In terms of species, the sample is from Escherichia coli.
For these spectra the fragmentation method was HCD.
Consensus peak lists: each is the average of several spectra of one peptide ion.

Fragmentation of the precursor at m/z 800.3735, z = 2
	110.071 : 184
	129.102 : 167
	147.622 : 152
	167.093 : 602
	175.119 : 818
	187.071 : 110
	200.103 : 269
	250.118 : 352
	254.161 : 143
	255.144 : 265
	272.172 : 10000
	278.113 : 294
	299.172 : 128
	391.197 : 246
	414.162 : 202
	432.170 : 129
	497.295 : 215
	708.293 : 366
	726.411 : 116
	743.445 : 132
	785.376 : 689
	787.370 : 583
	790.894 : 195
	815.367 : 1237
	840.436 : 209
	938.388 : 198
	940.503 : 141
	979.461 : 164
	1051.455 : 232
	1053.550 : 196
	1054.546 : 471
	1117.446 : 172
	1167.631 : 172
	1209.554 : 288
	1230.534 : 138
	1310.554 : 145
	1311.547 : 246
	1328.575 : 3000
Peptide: NYLTEH(cam)PEATDPR [almost certain, 98%]
Mods: carbamidomethylation on H6
Molecular formula: C68H102N20O25
Calculated monoisotopic mass: 1598.7325 Da
Share of listed intensity explained: 80%
Bonds covered: 6 of 12
Taxon: Escherichia coli
Explained peaks: imm. H at 110.071, y1 at 175.119, a2 at 250.118, y2-H2O at 254.161, y2-NH3 at 255.144, y2 at 272.172, b2 at 278.113, b3 at 391.197, y7 at 785.376, a6 at 787.370, b6 at 815.367, y8 at 979.461, y10 at 1209.554, b11-H2O at 1310.554, b11-NH3 at 1311.547, b11 at 1328.575